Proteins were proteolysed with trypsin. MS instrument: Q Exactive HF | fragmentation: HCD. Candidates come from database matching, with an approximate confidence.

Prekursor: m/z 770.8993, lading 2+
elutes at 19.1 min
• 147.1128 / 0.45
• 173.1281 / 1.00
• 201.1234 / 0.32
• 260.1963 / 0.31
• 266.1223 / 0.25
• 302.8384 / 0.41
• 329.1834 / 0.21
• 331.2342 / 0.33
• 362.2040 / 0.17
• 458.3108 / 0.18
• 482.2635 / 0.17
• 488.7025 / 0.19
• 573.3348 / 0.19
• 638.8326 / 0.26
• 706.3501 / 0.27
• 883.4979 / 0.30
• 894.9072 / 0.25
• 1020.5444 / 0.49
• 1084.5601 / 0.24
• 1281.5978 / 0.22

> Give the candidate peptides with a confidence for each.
{"TVQQHQM[+15.9949]VNQALK": "99%"}

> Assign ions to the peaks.
147.1128,y1
260.1963,y2
331.2342,y3
573.3348,y5
1084.5601,y9
201.1234,b2
329.1834,b3
1281.5978,b11
883.4979,y8-64
173.1281,a2
266.1223,int(QH)

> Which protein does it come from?
BolA-like protein 3 (BOLA3, Q53S33), residues 77 to 89.

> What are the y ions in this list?
y1, y2, y3, y5 and y9.